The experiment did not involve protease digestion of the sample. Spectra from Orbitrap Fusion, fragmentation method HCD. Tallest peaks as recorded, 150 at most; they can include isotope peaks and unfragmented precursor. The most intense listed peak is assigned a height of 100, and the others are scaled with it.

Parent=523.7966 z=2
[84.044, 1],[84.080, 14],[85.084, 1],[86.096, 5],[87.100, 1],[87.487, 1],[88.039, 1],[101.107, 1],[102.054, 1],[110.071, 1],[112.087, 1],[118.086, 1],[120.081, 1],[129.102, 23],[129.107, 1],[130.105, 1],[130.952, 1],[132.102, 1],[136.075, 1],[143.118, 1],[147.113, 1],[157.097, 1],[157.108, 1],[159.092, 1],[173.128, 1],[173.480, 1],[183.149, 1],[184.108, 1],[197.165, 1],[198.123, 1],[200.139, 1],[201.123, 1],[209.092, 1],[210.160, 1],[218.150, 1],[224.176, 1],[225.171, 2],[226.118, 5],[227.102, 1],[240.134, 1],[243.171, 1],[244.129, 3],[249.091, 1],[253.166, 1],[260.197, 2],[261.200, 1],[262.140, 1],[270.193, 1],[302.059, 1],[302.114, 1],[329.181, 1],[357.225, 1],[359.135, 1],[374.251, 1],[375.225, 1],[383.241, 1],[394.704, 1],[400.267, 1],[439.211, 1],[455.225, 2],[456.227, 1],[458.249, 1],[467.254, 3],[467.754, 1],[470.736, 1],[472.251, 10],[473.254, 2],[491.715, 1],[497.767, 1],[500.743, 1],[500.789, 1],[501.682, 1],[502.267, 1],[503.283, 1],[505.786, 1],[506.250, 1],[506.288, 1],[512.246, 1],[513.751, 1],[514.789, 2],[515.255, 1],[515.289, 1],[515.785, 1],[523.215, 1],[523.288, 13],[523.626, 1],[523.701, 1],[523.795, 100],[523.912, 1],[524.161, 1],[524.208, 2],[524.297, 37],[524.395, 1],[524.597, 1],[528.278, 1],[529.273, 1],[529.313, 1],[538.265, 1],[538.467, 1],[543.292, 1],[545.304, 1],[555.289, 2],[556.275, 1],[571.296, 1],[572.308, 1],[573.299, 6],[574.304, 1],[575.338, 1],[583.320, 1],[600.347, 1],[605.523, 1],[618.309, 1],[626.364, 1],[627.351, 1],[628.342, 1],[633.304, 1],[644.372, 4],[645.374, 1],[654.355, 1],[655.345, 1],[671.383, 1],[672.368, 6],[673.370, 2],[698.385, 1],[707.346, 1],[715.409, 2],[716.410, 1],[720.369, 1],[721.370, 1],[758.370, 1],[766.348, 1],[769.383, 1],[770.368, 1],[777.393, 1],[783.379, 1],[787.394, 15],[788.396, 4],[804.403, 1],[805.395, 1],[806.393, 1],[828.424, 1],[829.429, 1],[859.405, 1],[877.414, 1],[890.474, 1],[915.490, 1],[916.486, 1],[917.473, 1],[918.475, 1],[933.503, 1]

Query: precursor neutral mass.
1045.579 Da, which is the difference m/z − 1.00728 multiplied by 2.

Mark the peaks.
132.102 -> y1 +L | 260.197 -> y2 +K | 375.225 -> y3 +D | 575.338 -> y5 +TV | 777.393 -> y7 +SD | 270.193 -> b2 +RL | 357.225 -> b3 +S | 472.251 -> b4 +D | 573.299 -> b5 +T | 672.368 -> b6 +V | 787.394 -> b7 +D | 915.490 -> b8 +K | 458.249 -> b8++ | 243.171 -> y2-NH3 | 253.166 -> b2-NH3 | 455.225 -> b4-NH3 | 555.289 -> b5-H2O | 556.275 -> b5-NH3 | 654.355 -> b6-H2O | 655.345 -> b6-NH3 | 769.383 -> b7-H2O | 770.368 -> b7-NH3 | 545.304 -> a5 | 644.372 -> a6 | 514.789 -> precursor-H2O++ | 523.795 -> precursor++ | 84.080 -> K-NH3 immonium | 86.096 -> L/I immonium | 88.039 -> D immonium | 101.107 -> K immonium | 112.087 -> R-NH3 immonium | 85.084 -> K-NH3 immonium 13C | 87.100 -> L/I immonium 13C | 261.200 -> y2 13C | 456.227 -> b4-NH3 13C | 473.254 -> b4 13C | 515.289 -> precursor-H2O++ 13C | 574.304 -> b5 13C | 645.374 -> a6 13C | 673.370 -> b6 13C | 788.396 -> b7 13C | 916.486 -> b8 13C

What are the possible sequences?
RLSDTVDKL - 99%

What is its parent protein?
Liprin-alpha-1 (PPFIA1, Q13136), residues 446 to 454.

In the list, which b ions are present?
b2, b3, b4, b5, b6, b7 and b8.